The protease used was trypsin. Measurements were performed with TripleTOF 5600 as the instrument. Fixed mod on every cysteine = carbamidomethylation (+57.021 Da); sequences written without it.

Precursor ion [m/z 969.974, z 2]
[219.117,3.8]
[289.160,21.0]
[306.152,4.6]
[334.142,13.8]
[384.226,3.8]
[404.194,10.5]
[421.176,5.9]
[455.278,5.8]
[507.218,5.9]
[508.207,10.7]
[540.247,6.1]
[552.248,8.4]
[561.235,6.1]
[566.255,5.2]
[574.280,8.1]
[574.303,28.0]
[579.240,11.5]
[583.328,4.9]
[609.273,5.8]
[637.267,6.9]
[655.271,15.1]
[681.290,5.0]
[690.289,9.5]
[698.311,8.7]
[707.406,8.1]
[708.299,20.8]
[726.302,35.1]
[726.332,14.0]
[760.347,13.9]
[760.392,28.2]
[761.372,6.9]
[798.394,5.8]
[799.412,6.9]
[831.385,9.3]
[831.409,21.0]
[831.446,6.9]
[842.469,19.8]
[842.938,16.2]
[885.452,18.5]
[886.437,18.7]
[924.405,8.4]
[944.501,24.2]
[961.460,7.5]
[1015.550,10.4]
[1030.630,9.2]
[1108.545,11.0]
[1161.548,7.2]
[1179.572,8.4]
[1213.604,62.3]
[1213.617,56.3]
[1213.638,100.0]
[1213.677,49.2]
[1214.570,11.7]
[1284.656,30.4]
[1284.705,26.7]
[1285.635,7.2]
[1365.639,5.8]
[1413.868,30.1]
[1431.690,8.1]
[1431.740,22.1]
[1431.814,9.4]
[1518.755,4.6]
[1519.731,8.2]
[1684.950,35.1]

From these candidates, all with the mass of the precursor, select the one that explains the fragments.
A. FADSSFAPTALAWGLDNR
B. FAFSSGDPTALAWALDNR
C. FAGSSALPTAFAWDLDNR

It's A: FADSSFAPTALAWGLDNR. Matched b and y ions: 21 for A, 4 for B and 3 for C.

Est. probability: 0.99
What each peak is: 219.117 b2, 289.160 y2, 306.152 a3, 334.142 b3, 404.194 y3, 421.176 b4, 508.207 b5, 574.303 y5, 637.267 b6-H2O, 655.271 b6, 698.311 a7, 708.299 b7-H2O, 726.302 b7, 760.392 y6, 831.409 y7, 924.405 b9, 944.501 y8, 961.460 prec-NH3++, 1015.550 y9, 1108.545 b11, 1161.548 b12-H2O, 1179.572 b12, 1213.638 y11, 1284.656 y12, 1365.639 b13, 1431.740 y13, 1518.755 y14